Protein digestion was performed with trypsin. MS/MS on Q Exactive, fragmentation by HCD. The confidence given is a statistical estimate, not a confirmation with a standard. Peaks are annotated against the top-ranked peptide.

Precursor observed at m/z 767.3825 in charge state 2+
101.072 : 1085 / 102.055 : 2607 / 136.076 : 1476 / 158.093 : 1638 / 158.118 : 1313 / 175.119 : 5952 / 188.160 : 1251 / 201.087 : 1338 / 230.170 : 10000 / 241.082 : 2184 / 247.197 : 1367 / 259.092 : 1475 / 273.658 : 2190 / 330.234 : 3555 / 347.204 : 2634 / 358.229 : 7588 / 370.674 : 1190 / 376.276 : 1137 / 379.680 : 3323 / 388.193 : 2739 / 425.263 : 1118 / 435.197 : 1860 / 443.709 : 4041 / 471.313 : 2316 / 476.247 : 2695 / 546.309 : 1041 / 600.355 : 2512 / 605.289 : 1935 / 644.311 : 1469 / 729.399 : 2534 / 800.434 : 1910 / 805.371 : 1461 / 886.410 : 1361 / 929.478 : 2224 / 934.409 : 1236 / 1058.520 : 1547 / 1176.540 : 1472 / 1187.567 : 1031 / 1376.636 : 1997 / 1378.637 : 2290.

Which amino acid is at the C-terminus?
R (arginine).

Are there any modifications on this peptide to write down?
Yes. Modification list: a TMT 6/10/11-plex tag on the N-terminus.

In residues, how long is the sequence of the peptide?
It contains 11 residues.

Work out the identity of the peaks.
y1 = 175.119, y3 = 347.204, y4 = 476.247, y5 = 605.289, y7 = 805.371, y8 = 934.409, y10 = 1176.540, b1 = 358.229, b2 = 471.313, b3 = 600.355, b4 = 729.399, b5 = 800.434, b6 = 929.478, b7 = 1058.520, b8 = 1187.567, y1-NH3 = 158.093, a1 = 330.234, internal-EA = 201.087, internal-EE-H2O = 241.082, internal-EE = 259.092, Imm-Q = 101.072, Imm-E = 102.055, whole tag = 230.170

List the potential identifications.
{"[+229.1629]-QLEEAEEEATR": 0.99}

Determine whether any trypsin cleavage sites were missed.
No missed cleavages.

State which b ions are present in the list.
b1, b2, b3, b4, b5, b6, b7 and b8.

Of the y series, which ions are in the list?
y1, y3, y4, y5, y7, y8 and y10.